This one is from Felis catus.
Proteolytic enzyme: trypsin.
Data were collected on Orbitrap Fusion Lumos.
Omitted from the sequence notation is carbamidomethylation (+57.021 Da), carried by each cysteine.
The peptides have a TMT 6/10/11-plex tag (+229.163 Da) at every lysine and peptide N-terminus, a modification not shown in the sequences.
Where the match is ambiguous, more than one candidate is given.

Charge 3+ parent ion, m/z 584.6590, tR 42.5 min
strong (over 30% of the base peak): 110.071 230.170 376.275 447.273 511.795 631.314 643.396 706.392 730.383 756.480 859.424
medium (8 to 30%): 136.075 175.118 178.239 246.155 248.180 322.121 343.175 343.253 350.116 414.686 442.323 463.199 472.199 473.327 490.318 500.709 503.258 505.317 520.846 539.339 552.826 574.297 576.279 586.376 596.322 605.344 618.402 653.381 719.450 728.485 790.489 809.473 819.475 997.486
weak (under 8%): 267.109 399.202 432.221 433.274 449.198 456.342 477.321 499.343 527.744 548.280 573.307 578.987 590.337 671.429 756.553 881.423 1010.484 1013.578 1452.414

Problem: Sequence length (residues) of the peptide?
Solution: 16 residues in total.

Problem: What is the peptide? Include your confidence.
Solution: LVGSGLHEVGAAGEAR
Assignment confidence: 99%
Next best: none close

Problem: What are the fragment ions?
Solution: 110.071 imm. H, 175.118 y1, 230.170 tag ion, 246.155 y2, 267.109 internal-HE, 343.253 b1, 432.221 y4, 442.323 b2, 447.273 b7^2+, 499.343 b3, 503.258 y5, 511.795 b8^2+, 574.297 y6, 578.987 prec-NH3^3+, 586.376 b4, 631.314 y7, 643.396 b5, 728.485 a6, 730.383 y8, 756.480 b6, 859.424 y9

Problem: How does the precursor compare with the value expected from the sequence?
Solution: Calculated m/z: 584.6582; error: +1.3 ppm.

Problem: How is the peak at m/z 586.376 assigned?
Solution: mz=586.376; ion=b4; description=the first 4 residues (LVGS), charge 1+

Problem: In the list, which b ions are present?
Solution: b1, b2, b3, b4, b5, b6, b7 and b8.

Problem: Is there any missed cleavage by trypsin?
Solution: None.